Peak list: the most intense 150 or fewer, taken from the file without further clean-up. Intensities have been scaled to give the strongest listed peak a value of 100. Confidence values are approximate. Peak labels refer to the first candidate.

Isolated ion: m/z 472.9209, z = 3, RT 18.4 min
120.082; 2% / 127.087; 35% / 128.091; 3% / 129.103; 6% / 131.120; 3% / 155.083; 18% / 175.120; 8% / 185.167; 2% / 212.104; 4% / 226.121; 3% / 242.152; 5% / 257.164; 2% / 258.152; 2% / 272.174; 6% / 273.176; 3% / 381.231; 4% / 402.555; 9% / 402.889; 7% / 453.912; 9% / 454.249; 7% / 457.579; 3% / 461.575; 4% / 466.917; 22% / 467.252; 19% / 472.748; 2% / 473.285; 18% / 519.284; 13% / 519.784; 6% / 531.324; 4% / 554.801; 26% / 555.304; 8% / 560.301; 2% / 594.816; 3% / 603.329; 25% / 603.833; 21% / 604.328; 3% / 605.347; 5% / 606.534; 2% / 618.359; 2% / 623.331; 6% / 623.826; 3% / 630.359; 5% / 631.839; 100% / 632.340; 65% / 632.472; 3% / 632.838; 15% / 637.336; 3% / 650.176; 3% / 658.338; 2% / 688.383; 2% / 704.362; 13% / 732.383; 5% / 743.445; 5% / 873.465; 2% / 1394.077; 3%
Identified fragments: 175.120 -> y1 +R; 605.347 -> y5; 381.231 -> y6²⁺ +R; 519.284 -> y8²⁺ +FE; 554.801 -> y9²⁺ +A; 603.329 -> y10²⁺ +P; 402.555 -> y10³⁺; 631.839 -> y11²⁺ +G; 453.912 -> y12³⁺ +P; 155.083 -> b2 +GP; 212.104 -> b3 +G; 257.164 -> y2-NH3; 873.465 -> y7-NH3; 594.816 -> y10-NH3²⁺; 623.331 -> y11-NH3²⁺; 127.087 -> a2; 466.917 -> prec-H2O³⁺; 226.121 -> int GPA; 120.082 -> imm F; 128.091 -> a2 13C; 402.889 -> y10³⁺ 13C; 454.249 -> y12³⁺ 13C; 467.252 -> prec-H2O³⁺ 13C; 519.784 -> y8²⁺ 13C; 555.304 -> y9²⁺ 13C; 603.833 -> y10²⁺ 13C; 632.340 -> y11²⁺ 13C; 632.838 -> y11²⁺ 13C2
ID: GPGPAFERPYAVR
Probability correct: 99%
Modifications: none
Precursor error: +7.0 ppm
Explained intensity: 79%
From protein: TIGR03943 family protein (C3Y92_14600, A0A4P6HNN3)
Location: 141-153
Order not fixed by the main ion series: F6-E7, P9-V12

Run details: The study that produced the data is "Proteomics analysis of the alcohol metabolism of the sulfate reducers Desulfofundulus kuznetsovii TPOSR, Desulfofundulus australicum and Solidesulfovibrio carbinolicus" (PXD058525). Conditions of this sample: material: cells; genotype: wild type; treatment: electron donor: ethanol; dose: 20 mM; medium: sulfate basal medium with cobalt and vitamin B12; time: mid-exponential phase. Enzyme: trypsin. Instrument: Orbitrap Exploris 480 (fragmentation by HCD).